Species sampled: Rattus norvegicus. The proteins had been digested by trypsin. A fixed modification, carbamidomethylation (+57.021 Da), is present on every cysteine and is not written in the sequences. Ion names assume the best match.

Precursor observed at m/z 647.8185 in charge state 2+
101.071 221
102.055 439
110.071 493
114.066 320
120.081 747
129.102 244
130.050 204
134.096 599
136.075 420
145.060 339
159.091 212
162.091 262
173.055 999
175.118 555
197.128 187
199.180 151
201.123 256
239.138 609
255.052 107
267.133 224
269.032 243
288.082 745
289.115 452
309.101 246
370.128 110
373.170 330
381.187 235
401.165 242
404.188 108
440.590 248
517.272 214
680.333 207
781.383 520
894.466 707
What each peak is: y1 +R 175.118, y3 +ND 404.188, y4 +L 517.272, y5 +Y 680.333, y6 +T 781.383, y7 +I 894.466, b1 +[Carbamyl]-E 173.055, b2 +D 288.082, b3 +I 401.165, a1 145.060, a3 373.170, imm(E) 102.055, imm(Y) 136.075
Shortlist: {"[Carbamyl]-EDIITYLNDR": "90%"}
Mods: carbamylation on the N-terminus; Chemical formula: C55H87N15O21; Bonds covered: 8 of 9; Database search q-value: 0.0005; Observed mass: 1293.622 Da; Order not fixed by the main ion series: N8-D9